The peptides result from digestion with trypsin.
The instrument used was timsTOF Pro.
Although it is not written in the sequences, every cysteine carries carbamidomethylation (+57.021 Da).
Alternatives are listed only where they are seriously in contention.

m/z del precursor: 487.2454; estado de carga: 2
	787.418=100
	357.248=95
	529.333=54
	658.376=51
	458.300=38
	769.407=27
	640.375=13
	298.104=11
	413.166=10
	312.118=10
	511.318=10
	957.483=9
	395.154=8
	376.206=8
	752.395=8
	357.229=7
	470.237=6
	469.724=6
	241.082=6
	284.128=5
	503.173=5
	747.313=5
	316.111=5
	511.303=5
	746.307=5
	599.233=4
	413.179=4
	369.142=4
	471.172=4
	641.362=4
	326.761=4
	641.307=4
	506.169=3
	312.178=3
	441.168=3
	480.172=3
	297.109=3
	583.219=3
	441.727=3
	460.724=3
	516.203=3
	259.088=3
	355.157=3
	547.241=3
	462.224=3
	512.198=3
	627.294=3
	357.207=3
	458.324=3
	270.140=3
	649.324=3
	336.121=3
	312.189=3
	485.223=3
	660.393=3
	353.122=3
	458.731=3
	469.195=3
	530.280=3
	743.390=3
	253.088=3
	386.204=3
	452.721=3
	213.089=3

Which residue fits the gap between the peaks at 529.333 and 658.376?
Delta = 129.043; match: glutamate (E) (residue mass 129.043).

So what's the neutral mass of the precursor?
972.476 Da, obtained as 2 × (m/z − 1.00728).

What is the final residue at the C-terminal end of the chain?
K (lysine).

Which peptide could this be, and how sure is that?
GEEEATPIK, secure, 99%

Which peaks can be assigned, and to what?
357.248 -> y3 +PIK, 458.300 -> y4 +T, 529.333 -> y5 +A, 658.376 -> y6 +E, 787.418 -> y7 +E, 458.731 -> y8 2+ +E, 316.111 -> b3 +GEE, 516.203 -> b5 +EA, 511.318 -> y5-H2O, 640.375 -> y6-H2O, 641.362 -> y6-NH3, 769.407 -> y7-H2O, 298.104 -> b3-H2O, 599.233 -> b6-H2O, 312.189 -> int. TPI

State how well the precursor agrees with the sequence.
Calculated m/z: 487.2455; error: -0.1 ppm.

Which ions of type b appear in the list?
b3 and b5.

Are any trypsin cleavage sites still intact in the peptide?
It has none.